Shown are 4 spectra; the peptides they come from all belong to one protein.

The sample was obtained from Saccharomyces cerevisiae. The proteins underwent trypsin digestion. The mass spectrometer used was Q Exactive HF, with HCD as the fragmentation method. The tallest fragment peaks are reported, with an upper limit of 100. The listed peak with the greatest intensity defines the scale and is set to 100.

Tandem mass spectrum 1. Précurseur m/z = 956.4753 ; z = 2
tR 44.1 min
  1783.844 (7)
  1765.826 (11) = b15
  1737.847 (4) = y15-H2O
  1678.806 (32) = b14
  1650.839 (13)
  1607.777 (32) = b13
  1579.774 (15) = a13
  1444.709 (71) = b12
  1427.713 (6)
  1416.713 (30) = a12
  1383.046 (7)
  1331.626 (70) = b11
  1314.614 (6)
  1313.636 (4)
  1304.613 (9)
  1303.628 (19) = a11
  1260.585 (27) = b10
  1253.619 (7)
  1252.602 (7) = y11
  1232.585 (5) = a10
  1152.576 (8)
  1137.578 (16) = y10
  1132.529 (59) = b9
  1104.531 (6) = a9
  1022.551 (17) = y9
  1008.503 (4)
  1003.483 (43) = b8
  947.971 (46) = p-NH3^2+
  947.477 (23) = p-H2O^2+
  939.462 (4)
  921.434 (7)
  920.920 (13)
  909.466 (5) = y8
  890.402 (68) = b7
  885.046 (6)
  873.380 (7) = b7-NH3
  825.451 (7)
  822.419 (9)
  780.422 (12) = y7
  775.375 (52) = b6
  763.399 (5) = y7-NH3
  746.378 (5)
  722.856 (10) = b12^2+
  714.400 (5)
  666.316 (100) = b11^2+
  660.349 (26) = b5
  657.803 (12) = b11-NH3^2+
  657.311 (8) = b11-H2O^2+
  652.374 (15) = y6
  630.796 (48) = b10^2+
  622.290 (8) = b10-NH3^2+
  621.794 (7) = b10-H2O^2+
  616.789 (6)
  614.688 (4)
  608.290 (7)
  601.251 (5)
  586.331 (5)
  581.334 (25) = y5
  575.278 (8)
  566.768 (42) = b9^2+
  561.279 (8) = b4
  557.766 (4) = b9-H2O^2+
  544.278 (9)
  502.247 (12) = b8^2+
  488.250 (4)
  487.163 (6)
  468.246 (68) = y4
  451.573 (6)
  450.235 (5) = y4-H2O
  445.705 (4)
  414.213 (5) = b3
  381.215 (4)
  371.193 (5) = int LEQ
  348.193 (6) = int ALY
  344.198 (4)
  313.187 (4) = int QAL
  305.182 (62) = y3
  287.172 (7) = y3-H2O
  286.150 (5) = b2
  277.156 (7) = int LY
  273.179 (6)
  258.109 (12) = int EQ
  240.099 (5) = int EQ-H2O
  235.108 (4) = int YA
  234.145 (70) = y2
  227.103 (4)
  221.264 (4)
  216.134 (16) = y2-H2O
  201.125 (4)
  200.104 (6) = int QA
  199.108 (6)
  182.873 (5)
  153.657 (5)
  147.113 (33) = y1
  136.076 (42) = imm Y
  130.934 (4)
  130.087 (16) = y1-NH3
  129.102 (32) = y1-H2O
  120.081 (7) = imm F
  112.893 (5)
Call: REQFVDDLEQALYASK, probability 99%

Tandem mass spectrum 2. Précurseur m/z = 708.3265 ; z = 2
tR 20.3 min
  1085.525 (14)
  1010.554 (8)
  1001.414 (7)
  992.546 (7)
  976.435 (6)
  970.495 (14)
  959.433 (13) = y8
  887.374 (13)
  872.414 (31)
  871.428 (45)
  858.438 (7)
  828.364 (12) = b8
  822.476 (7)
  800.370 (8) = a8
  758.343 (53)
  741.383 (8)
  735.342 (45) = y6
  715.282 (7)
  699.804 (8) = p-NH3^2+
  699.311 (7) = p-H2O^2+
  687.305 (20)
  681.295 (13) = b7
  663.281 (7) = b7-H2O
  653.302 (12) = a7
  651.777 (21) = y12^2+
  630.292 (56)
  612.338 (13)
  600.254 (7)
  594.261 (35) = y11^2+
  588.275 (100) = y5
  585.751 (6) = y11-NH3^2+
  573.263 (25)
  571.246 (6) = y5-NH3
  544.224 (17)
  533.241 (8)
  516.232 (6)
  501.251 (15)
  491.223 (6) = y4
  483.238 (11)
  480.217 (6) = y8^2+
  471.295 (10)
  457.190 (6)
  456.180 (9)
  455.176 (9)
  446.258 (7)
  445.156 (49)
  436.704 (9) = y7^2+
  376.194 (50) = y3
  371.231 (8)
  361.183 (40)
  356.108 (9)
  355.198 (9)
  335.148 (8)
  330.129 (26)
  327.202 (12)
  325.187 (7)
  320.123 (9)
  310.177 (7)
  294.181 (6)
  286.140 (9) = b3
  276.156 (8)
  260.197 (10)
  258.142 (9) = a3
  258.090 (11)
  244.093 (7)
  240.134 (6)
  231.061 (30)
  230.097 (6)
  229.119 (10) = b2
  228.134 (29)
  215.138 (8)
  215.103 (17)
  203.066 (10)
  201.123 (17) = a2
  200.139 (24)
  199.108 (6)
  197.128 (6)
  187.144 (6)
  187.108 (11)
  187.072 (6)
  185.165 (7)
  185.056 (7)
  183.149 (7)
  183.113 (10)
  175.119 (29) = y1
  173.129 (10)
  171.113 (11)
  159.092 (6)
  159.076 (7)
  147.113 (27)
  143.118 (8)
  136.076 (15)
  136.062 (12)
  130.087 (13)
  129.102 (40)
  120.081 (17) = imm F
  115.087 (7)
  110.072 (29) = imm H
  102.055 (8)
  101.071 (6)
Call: IDGGNSHFPDSNR, probability 90%

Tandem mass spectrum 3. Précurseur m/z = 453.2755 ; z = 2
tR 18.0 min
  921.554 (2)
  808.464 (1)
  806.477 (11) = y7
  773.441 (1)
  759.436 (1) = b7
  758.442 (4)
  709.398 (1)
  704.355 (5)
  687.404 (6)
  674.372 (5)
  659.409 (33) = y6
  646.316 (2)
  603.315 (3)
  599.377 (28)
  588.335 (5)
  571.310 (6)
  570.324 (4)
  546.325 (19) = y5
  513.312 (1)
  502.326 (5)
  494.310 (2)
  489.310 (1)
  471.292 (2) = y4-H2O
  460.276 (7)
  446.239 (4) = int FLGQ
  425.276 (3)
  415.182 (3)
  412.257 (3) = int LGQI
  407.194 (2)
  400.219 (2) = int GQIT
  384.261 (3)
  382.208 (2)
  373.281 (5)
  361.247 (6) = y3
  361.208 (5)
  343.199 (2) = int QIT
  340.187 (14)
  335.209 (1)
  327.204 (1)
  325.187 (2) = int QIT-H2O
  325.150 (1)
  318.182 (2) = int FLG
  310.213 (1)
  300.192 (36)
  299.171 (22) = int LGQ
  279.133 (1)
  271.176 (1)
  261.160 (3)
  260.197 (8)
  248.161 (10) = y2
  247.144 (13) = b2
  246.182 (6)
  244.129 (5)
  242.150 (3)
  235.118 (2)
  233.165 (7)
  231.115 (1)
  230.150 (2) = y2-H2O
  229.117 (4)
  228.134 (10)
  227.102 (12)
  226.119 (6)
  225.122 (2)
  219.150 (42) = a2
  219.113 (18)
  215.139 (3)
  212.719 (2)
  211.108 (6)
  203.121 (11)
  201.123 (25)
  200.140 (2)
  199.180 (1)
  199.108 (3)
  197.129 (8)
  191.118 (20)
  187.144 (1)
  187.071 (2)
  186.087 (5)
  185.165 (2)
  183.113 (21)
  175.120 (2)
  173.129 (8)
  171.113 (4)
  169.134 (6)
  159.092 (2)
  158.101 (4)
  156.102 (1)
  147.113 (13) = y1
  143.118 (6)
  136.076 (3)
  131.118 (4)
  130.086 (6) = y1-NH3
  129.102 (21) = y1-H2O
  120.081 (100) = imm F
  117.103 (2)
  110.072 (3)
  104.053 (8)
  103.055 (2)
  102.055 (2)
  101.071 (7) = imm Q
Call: VFLGQITK, probability 99%

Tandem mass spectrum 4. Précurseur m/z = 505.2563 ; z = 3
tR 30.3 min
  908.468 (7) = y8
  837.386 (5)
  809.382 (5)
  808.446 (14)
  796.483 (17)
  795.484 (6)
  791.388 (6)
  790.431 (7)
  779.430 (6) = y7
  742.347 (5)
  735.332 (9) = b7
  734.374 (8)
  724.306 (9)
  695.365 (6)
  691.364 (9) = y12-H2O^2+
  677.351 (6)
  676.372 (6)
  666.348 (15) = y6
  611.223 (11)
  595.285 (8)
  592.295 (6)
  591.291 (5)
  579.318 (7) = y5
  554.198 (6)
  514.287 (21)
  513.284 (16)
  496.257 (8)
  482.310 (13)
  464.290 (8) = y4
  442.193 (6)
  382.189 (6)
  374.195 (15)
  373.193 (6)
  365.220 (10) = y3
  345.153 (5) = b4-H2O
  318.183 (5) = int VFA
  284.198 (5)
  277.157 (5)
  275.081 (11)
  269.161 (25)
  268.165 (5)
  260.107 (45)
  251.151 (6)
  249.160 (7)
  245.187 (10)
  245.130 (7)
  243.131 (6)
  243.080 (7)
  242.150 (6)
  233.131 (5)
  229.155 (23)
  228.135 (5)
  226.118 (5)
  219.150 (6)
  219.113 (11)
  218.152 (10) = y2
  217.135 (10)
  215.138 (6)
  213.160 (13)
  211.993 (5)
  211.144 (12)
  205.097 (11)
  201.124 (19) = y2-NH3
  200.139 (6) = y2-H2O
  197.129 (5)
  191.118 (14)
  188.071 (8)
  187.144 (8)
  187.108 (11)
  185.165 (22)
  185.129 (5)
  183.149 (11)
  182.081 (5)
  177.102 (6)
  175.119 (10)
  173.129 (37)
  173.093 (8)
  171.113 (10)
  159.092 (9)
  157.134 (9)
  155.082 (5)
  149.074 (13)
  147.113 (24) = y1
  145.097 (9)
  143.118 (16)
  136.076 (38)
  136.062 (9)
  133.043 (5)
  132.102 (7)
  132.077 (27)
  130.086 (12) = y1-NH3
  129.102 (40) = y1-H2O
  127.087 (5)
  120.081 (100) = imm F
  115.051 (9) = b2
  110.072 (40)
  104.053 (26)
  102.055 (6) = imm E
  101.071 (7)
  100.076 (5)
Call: GGFTDKEISDVFAK, probability 99%

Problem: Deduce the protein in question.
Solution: 6-phosphogluconate dehydrogenase, decarboxylating 1 (GND1, P38720).

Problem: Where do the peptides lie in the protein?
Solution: IDGGNSHFPDSNR (98-110), GGFTDKEISDVFAK (207-220), REQFVDDLEQALYASK (315-330), VFLGQITK (370-377).

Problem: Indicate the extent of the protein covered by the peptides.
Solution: 51 of the 489 residues, or 10%.